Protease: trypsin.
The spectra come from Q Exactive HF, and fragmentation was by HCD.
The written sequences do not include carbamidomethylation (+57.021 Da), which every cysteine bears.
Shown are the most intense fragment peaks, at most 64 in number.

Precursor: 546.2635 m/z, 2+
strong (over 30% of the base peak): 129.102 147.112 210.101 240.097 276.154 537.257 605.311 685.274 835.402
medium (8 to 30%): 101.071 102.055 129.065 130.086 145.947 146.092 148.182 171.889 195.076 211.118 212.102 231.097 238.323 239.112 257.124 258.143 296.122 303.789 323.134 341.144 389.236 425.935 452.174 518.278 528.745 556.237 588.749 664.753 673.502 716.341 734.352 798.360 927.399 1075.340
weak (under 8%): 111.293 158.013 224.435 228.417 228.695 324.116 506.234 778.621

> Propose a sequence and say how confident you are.
QQTESELEK
Confidence in the match: almost certain, 99%
Runners-up: none

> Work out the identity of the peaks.
m/z 101.071: a1
m/z 102.055: imm. E
m/z 129.102: y1-18
m/z 130.086: y1-17
m/z 147.112: y1
m/z 231.097: internal TE
m/z 239.112: b2-18
m/z 240.097: b2-17
m/z 257.124: b2
m/z 258.143: y2-18
m/z 276.154: y2
m/z 341.144: b3-17
m/z 389.236: y3
m/z 518.278: y4
m/z 537.257: precursor-18^2
m/z 556.237: b5-18
m/z 605.311: y5
m/z 685.274: b6-18
m/z 716.341: y6-18
m/z 734.352: y6
m/z 798.360: b7-18
m/z 835.402: y7
m/z 927.399: b8-18